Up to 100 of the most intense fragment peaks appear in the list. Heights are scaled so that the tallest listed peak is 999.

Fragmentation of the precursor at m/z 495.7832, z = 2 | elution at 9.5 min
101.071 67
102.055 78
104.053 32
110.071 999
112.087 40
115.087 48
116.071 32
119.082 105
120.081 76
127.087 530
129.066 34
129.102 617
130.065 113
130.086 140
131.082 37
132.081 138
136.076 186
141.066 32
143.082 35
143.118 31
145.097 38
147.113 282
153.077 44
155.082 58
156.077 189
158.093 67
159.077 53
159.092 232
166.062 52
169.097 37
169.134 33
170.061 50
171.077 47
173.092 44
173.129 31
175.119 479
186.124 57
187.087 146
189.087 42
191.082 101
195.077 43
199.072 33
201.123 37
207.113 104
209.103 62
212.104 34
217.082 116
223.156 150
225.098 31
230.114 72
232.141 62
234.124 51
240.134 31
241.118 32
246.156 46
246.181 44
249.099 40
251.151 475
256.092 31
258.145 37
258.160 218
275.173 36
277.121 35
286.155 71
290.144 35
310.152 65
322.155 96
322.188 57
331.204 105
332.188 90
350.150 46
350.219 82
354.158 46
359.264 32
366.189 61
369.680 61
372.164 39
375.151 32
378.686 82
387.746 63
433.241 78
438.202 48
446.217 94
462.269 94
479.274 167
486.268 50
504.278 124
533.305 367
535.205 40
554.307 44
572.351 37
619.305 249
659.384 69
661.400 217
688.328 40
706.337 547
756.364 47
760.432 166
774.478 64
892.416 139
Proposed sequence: TDLKASSLR
P(correct): 90%
Modified residues: none
Elemental formula: C41H75N13O15
Theoretical neutral mass: 989.5506 Da
Mass error: +1.3 ppm
Explained intensity: 15%
Bond coverage: 5 of 8
Observed mass: 989.552 Da
Stretches of unproven order: T1-D2, S6-L8
Fragment matches:
175.12: y1 +R
462.27: y4 +SSL
533.31: y5 +A
661.40: y6 +K
331.20: y6^2
774.48: y7 +L
387.75: y7^2
217.08: b2 +TD
158.09: y1-17
199.07: b2-18
189.09: a2
112.09: imm(R-17)

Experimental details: Protease for the digest: trypsin. Fragmentation: HCD.